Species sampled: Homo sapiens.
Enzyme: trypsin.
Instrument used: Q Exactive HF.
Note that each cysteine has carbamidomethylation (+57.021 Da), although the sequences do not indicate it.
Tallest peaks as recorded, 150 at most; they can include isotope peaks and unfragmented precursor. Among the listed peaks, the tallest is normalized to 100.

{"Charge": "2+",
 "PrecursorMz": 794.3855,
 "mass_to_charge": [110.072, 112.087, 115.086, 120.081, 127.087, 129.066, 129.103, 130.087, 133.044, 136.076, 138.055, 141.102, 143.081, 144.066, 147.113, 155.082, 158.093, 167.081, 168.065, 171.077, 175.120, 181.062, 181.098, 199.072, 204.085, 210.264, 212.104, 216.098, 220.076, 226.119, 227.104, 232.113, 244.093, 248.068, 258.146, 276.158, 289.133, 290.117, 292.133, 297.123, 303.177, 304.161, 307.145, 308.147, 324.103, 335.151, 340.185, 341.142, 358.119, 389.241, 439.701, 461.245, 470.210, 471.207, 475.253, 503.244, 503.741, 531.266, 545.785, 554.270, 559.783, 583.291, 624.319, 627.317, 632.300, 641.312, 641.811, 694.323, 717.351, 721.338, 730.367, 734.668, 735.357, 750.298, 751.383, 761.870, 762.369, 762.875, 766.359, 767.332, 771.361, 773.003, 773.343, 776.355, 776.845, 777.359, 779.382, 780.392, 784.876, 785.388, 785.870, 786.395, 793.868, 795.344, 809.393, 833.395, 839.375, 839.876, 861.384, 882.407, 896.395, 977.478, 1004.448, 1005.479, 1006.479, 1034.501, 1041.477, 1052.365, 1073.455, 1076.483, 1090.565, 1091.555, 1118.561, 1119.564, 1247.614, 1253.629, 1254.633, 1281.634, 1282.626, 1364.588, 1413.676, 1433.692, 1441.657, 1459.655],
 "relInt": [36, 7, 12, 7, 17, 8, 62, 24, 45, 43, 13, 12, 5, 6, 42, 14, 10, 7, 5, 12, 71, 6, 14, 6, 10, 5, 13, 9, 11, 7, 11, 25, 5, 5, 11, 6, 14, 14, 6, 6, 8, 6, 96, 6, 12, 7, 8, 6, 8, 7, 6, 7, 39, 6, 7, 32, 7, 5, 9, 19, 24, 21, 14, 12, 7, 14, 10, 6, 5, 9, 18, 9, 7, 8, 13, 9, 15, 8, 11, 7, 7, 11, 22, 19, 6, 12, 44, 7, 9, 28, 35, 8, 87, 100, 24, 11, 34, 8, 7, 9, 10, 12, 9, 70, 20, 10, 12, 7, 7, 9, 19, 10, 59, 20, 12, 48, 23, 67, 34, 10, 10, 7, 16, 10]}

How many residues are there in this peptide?
It contains 14 residues.

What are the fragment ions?
147.113 -> y1, 307.145 -> y2, 470.210 -> y3, 583.291 -> y4, 809.393 -> y6, 1034.501 -> y8, 1247.614 -> y10, 624.319 -> y10 2+, 1433.692 -> y12, 717.351 -> y12 2+, 155.082 -> b2, 212.104 -> b3, 341.142 -> b4, 554.270 -> b6, 779.382 -> b8, 1005.479 -> b10, 503.244 -> b10 2+, 1118.561 -> b11, 559.783 -> b11 2+, 1281.634 -> b12, 641.312 -> b12 2+, 1441.657 -> b13, 721.338 -> b13 2+, 129.103 -> y1-H2O, 130.087 -> y1-NH3, 289.133 -> y2-H2O, 290.117 -> y2-NH3, 694.323 -> y5-H2O, 127.087 -> a2, 751.383 -> a8, 977.478 -> a10, 1090.565 -> a11, 1253.629 -> a12, 785.388 -> parent-H2O 2+, 785.870 -> parent-NH3 2+, 226.119 -> int. PQ, 227.104 -> int. PE, 244.093 -> int. GEG, 324.103 -> int. YC, 340.185 -> int. PEL, 112.087 -> imm R-NH3, 133.044 -> imm C(cam), 136.076 -> imm Y, 308.147 -> y2 13C, 641.811 -> b12 2+ 13C, 780.392 -> b8 13C, 1006.479 -> b10 13C, 1119.564 -> b11 13C, 1254.633 -> a12 13C, 1282.626 -> b12 13C

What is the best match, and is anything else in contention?
  GPGEGRPQPELYCK 0.99